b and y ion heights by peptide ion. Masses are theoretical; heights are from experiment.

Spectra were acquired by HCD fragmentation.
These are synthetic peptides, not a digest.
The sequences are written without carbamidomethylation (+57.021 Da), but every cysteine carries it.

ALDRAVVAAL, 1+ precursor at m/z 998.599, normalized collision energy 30
456.257 34 b4
527.294 8 b5
626.362 12 b6
699.451 100 y7
725.430 19 b7
796.468 14 b8
814.478 5 y8
867.505 30 b9

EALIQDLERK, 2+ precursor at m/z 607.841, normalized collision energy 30
147.113 4 y1
201.087 46 b2
303.214 13 y2
314.171 50 b3
394.717 8 y6^2
427.255 5 b4
432.257 7 y3
451.259 21 y7^2
507.801 34 y8^2
543.319 14 y9^2
545.341 19 y4
660.367 41 y5
670.341 2 b6
788.426 100 y6
901.510 49 y7
912.467 2 b8
1014.594 13 y8
1068.568 3 b9
1085.631 1 y9

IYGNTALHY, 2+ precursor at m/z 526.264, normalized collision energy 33
182.081 22 y1
277.155 16 b2
319.140 95 y2
432.224 22 y3
503.261 11 y4
549.267 4 b5
604.309 12 y5
620.304 4 b6
718.352 9 y6
775.373 100 y7
938.437 56 y8

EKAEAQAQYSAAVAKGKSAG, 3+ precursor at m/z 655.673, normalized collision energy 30
147.076 10 y2
234.108 10 y3
258.145 18 b2
309.682 13 y7^2
329.182 39 b3
359.216 21 y8^2
362.203 4 y4
364.682 4 b7^2
394.735 23 y9^2
419.225 46 y5
428.712 15 b8^2
430.253 14 y10^2
458.225 18 b4
473.769 30 y11^2
510.243 13 b9^2
529.262 11 b5
547.320 45 y6
553.759 10 b10^2
555.301 18 y12^2
589.278 8 b11^2
618.357 100 y7
624.796 17 b12^2
654.849 34 y14^2
657.320 14 b6
674.331 4 b13^2
717.425 51 y8
718.878 25 y15^2
728.357 17 b7
754.397 49 y16^2
788.462 58 y9
818.918 38 y17^2
854.437 99 y18^2
856.416 28 b8
859.500 41 y10
866.455 11 b17^2
946.532 44 y11
1019.479 14 b9
1109.595 24 y12
1177.548 7 b11
1237.654 7 y13
1248.585 7 b12
1308.691 7 y14